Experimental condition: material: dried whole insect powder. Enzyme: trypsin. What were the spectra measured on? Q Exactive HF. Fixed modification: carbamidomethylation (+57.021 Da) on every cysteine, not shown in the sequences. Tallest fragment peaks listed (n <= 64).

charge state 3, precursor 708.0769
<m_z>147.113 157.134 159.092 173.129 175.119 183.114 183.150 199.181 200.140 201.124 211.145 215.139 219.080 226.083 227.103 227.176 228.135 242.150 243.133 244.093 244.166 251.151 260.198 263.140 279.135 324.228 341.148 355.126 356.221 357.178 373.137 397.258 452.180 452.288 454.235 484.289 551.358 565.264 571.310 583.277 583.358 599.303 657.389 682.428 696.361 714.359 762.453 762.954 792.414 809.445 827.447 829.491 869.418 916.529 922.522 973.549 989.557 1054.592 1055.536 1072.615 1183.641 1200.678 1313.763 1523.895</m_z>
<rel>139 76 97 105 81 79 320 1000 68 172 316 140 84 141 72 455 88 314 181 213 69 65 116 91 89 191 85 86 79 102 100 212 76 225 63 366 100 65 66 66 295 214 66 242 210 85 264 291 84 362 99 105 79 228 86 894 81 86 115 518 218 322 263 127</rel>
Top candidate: LLENEPIIQVGSFVVSHLK - confident, 99%
Mods: none; Error: +12.0 ppm; Bonds covered: 16 of 18; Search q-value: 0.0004
Labelled peaks:
* 199.181 = a2
* 973.549 = y9
* 1072.615 = y10
* 227.176 = b2
* 484.289 = y4
* 809.445 = b7
* 1200.678 = y11
* 183.150 = int PI-CO
* 211.145 = int PI
* 242.150 = int IQ
* 583.358 = y5
* 762.954 = y14++ 13C
* 762.453 = y14++
* 1313.763 = y12
* 682.428 = y6
* 916.529 = y8
* 452.288 = int PIIQ
* 1183.641 = y11-NH3
* 599.303 = b5
* 244.093 = int EN
* 397.258 = y3
* 696.361 = b6
* 324.228 = int PII
* 243.133 = int LE
* 226.083 = int EN-H2O
* 215.139 = int LE-CO
* 147.113 = y1
* 1523.895 = y14
* 260.198 = y2
* 829.491 = y7
* 357.178 = int LEN
* 551.358 = int PIIQV
* 373.137 = int ENE
* 228.135 = int QV
* 1054.592 = y10-H2O
* 922.522 = b8
* 355.126 = int ENE-H2O
* 341.148 = int NEP
* 792.414 = b7-NH3
* 356.221 = b3
* 227.103 = int EP
* 200.140 = int QV-CO
* 571.310 = a5
* 657.389 = y12++
* 251.151 = int HL